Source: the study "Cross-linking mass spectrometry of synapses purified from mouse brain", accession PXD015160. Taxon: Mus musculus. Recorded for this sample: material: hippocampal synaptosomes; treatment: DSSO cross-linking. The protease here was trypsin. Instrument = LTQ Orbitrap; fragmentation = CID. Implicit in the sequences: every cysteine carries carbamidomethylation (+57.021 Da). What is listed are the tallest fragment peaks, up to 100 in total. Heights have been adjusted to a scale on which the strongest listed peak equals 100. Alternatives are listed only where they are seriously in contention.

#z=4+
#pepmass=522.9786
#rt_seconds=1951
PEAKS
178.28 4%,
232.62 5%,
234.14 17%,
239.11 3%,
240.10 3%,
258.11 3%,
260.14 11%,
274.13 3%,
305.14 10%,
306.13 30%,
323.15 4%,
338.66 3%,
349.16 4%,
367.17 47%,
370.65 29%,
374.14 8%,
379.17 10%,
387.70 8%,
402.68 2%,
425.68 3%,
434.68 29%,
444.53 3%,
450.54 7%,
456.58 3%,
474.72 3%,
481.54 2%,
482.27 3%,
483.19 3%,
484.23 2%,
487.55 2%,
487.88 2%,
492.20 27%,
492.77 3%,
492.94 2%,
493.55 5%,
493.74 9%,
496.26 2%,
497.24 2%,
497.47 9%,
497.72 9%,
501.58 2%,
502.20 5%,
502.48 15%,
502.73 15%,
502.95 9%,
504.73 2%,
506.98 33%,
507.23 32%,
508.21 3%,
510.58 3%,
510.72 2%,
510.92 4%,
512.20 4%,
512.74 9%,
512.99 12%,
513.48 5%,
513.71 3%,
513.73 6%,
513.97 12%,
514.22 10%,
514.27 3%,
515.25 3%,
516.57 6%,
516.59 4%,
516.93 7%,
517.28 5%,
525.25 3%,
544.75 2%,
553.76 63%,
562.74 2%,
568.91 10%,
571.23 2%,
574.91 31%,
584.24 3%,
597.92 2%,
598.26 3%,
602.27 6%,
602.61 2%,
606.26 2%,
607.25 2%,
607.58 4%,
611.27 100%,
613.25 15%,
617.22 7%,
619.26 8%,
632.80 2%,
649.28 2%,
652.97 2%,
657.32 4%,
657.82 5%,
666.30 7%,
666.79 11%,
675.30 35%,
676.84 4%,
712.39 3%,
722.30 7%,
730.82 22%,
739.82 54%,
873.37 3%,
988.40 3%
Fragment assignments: 234.14 is y2 +SK, 474.72 is y8^2+, 525.25 is y9^2+ +T, 553.76 is y10^2+ +G, 675.30 is y12^2+ +QN[+0.9840], 450.54 is y12^3+, 739.82 is y13^2+ +E, 493.55 is y13^3+, 574.91 is y15^3+ +PM[+15.9949], 239.11 is b2 +HT, 367.17 is b3 +Q, 232.62 is b4^2+ +P, 306.13 is b5^2+ +M[+15.9949], 370.65 is b6^2+ +E, 434.68 is b7^2+ +Q, 492.20 is b8^2+ +N[+0.9840], 571.23 is b10^2+ +GT, 619.26 is b16^3+, 544.75 is y10-H2O^2+, 602.27 is y11-H2O^2+, 666.30 is y12-H2O^2+, 666.79 is y12-NH3^2+, 730.82 is y13-H2O^2+, 349.16 is b3-H2O, 425.68 is b7-H2O^2+, 483.19 is b8-H2O^2+, 506.98 is precursor-CH4SO^4+, 240.10 is int. EQ-H2O, 258.11 is int. EQ, 374.14 is int. PM[+15.9949]E, 502.20 is int. QPM[+15.9949]E, 617.22 is int. PM[+15.9949]EQN[+0.9840], 507.23 is precursor-CH4SO^4+ isotope
Leading candidate: HTQPM[+15.9949]EQN[+0.9840]GTYLHEGDSK [0.95]
Formula: C86H129N25O34S; Calculated mass: 2087.8854 Da; Share of listed intensity explained: 56%; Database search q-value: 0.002